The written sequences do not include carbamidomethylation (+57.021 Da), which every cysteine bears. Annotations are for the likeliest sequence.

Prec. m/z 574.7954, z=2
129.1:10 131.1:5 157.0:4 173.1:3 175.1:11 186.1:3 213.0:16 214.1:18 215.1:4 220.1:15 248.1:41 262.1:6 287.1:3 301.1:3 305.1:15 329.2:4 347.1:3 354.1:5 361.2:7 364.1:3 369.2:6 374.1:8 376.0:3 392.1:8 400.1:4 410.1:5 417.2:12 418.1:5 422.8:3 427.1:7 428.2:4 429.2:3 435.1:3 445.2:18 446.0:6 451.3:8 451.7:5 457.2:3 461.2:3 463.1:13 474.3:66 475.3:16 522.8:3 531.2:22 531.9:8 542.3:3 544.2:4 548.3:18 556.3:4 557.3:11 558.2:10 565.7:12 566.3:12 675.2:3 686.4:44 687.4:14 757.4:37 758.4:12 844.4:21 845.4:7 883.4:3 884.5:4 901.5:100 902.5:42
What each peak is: 175.1 (y1) | 417.2 (y4) | 474.3 (y5) | 686.4 (y7) | 757.4 (y8) | 844.4 (y9) | 422.8 (y9²⁺) | 901.5 (y10) | 451.3 (y10²⁺) | 531.2 (y11²⁺) | 248.1 (b2) | 305.1 (b3) | 392.1 (b4) | 463.1 (b5) | 675.2 (b7) | 157.0 (y1-H2O) | 400.1 (y4-NH3) | 457.2 (y5-NH3) | 556.3 (y6-NH3) | 883.4 (y10-H2O) | 884.5 (y10-NH3) | 374.1 (b4-H2O) | 445.2 (b5-H2O) | 220.1 (a2) | 364.1 (a4) | 435.1 (a5) | 565.7 (parent-H2O²⁺) | 446.0 (b5-H2O 13C) | 475.3 (y5 13C) | 687.4 (y7 13C) | 758.4 (y8 13C) | 845.4 (y9 13C) | 902.5 (y10 13C)
Candidate: SCGSAIVGGGKR
P(correct): 0.99
Modified residues: only the fixed ones; Formula: C45H81N17O16S; Calculated mass: 1147.5768 Da; Share of listed intensity explained: 74%; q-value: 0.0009; Protein: Keratin, type II cytoskeletal 4 (KRT4, P19013); Position in protein: 16-27; Termini: one end was not made by the enzyme

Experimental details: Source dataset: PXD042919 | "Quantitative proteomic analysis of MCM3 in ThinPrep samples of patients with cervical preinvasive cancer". The sample comes from Homo sapiens. Sample conditions: material: cervical cytology cells (ThinPrep liquid-based sample); method: Orbitrap Fusion Lumos, DDA. Proteolytic enzyme: trypsin. Fragment m/z values are accurate only to about 0.5.